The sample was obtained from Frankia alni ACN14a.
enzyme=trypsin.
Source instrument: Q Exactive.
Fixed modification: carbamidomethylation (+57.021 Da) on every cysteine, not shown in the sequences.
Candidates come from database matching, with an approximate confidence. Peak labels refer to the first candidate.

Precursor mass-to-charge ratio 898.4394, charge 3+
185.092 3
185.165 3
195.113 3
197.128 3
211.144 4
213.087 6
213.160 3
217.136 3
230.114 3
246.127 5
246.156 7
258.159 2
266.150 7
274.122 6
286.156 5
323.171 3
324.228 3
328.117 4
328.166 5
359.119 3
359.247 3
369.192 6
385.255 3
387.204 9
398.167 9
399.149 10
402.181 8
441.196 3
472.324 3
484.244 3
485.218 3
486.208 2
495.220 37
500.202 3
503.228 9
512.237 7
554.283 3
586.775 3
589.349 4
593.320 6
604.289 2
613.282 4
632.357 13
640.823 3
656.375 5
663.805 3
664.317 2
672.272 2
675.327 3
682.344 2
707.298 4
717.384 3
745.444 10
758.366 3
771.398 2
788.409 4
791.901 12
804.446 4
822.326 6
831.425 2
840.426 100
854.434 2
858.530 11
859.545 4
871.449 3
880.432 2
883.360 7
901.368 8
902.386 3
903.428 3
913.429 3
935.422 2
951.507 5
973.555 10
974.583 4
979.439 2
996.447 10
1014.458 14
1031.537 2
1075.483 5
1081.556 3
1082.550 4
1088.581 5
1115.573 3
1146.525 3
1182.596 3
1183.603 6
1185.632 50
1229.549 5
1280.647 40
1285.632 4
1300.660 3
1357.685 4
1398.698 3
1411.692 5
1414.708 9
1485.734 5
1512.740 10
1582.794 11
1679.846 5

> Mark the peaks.
246.156: y2 +AR
472.324: y4 +LI
632.357: y5 +C
745.444: y6 +I
858.530: y7 +L
973.555: y8 +D
1088.581: y9 +D
1185.632: y10 +P
593.320: y10^2+
1300.660: y11 +D
1357.685: y12 +G
1414.708: y13 +G
1485.734: y14 +A
1582.794: y15 +P
791.901: y15^2+
1679.846: y16 +P
840.426: y16^2+
274.122: b2 +CL
402.181: b3 +Q
503.228: b4 +T
901.368: b8
1014.458: b9 +I
831.425: y16-H2O^2+
485.218: b4-H2O
486.208: b4-NH3
883.360: b8-H2O
996.447: b9-H2O
246.127: a2
185.092: PD-CO internal
195.113: PP internal
211.144: IP internal
213.087: PD internal
230.114: QT internal
266.150: PPA internal
323.171: PPAG internal
328.117: DPD internal
387.204: LIC internal
398.167: PAGGD internal
399.149: PDGE internal
441.196: PDDL internal
495.220: PPAGGD internal
512.237: PDGEI internal
554.283: PDDLI internal

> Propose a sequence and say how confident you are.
{"CLQTPDGEIPPAGGDPDDLICLIAR": "99%"}

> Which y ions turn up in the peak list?
y2, y4, y5, y6, y7, y8, y9, y10, y11, y12, y13, y14, y15 and y16.

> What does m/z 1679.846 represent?
m/z 1679.846 represents y16, namely the last 16 residues (PPAGGDPDDLICLIAR), charge 1+.